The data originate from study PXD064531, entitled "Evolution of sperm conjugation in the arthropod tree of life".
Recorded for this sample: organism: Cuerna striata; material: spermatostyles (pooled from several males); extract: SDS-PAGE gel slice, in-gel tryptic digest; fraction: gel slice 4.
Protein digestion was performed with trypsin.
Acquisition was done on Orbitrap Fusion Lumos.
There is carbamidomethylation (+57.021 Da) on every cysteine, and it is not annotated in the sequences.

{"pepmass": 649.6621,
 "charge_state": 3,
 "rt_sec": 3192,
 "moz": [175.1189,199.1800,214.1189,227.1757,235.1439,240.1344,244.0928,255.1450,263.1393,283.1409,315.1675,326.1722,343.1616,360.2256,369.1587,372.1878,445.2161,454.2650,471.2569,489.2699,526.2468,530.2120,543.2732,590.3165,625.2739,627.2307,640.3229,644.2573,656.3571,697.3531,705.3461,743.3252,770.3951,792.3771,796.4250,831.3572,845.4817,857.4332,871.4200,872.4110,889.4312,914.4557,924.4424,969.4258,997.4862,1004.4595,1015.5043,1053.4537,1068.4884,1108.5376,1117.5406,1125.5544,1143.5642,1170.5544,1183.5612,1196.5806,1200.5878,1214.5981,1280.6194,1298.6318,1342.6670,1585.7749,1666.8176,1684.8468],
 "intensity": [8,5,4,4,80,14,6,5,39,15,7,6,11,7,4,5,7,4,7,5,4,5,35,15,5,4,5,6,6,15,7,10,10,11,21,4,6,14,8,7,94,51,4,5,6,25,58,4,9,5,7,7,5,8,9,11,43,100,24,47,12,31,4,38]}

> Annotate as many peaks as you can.
NV internal = 214.1189 | a2 = 235.1439 | EN internal = 244.0928 | b2 = 263.1393 | GEK internal = 315.1675 | PID internal = 326.1722 | ENV internal = 343.1616 | y3 = 360.2256 | GGEK internal = 372.1878 | y8++ = 445.2161 | KPID internal = 454.2650 | y4-H2O = 471.2569 | y4 = 489.2699 | PSDTE internal = 530.2120 | y5 = 590.3165 | PSDTEN internal = 644.2573 | y6 = 705.3461 | y7 = 792.3771 | y8-H2O = 871.4200 | y8-NH3 = 872.4110 | y8 = 889.4312 | y9 = 1004.4595 | y10 = 1117.5406 | y11-H2O = 1196.5806 | y11 = 1214.5981 | y15 = 1585.7749 | y16-H2O = 1666.8176 | y16 = 1684.8468

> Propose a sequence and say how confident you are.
{"VYVGGEKPIDPSDTENVK": "99%"}